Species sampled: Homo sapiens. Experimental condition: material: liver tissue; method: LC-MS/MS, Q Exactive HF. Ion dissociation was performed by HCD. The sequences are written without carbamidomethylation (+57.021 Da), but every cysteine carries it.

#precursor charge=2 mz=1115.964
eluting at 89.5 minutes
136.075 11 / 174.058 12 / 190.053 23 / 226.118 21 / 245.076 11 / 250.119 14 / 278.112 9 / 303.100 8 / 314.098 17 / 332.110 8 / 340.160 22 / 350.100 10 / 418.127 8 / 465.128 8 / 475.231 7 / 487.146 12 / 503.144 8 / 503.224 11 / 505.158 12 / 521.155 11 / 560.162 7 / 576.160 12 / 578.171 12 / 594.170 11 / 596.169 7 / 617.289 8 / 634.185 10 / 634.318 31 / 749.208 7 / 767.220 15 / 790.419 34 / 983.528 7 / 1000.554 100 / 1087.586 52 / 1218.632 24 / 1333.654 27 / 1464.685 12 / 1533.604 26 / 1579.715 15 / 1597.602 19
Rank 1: [+42.0106]-MEDSM[+15.9949]DMDMSPLRPQNYL (0.99)
Mods: acetylation on the N-terminus and oxidation on M5
Intensity explained: 86%
Cleavages seen: 12 of 17
Source protein: Nucleophosmin (NPM1, P06748)
Precursor neutral mass: 2229.913 Da
Explained peaks: 136.075 = immonium Y | 174.058 = b1 | 226.118 = internal PQ | 245.076 = internal ED | 250.119 = internal NY-CO | 278.112 = internal NY | 303.100 = b2 | 314.098 = internal EDS-H2O | 332.110 = internal EDS | 340.160 = internal PQN | 350.100 = internal DSM[+15.9949] | 418.127 = b3 | 465.128 = internal DSM[+15.9949]D | 487.146 = b4-H2O | 503.224 = internal PQNY | 505.158 = b4 | 617.289 = y5-NH3 | 634.185 = b5-H2O | 634.318 = y5 | 749.208 = b6-H2O | 767.220 = b6 | 790.419 = y6 | 983.528 = y8-NH3 | 1000.554 = y8 | 1087.586 = y9 | 1218.632 = y10 | 1333.654 = y11 | 1464.685 = y12 | 1533.604 = b13-CH4SO | 1579.715 = y13 | 1597.602 = b13